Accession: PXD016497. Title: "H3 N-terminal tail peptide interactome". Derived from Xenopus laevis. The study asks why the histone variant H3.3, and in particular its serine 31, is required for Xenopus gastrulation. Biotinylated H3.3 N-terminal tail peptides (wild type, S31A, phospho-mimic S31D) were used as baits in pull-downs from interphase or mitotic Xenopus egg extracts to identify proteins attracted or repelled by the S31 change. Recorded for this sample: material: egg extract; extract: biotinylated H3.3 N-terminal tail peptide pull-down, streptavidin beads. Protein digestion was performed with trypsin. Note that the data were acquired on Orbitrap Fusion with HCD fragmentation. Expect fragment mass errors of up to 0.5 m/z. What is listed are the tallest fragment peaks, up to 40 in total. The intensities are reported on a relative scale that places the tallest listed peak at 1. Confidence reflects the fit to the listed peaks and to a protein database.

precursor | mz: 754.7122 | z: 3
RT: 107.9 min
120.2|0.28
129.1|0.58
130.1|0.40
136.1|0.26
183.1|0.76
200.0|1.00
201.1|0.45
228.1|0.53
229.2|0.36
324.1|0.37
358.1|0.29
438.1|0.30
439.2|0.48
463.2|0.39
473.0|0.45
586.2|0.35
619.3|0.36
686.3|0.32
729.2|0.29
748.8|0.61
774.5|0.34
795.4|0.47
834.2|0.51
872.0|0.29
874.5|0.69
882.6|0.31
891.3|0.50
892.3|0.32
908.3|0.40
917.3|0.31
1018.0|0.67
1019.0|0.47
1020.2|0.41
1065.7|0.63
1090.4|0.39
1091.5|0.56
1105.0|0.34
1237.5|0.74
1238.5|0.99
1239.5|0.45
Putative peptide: QVLDLEDLVFAQGSHFMANK
Probability: 0.90
Mods: none
Formula: C101H156N26O31S
Bond coverage: 6 of 19
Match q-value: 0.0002
Neutral mass: 2261.115 Da
Residues the ladder does not order: Q1-V2, L3-V9, A11-Q12, S14-F16, M17-K20
Ions assigned:
463.2	y4
834.2	y7
891.3	y8
1090.4	y10
1237.5	y11
619.3	y11^2+
1018.0	y18^2+
228.1	b2
686.3	b12^2+
129.1	y1-H2O
729.2	y6-H2O
358.1	y10-H2O^3+
438.1	b4-H2O
908.3	b8-H2O
200.0	a2
748.8	parent-H2O^3+
892.3	y8 isotope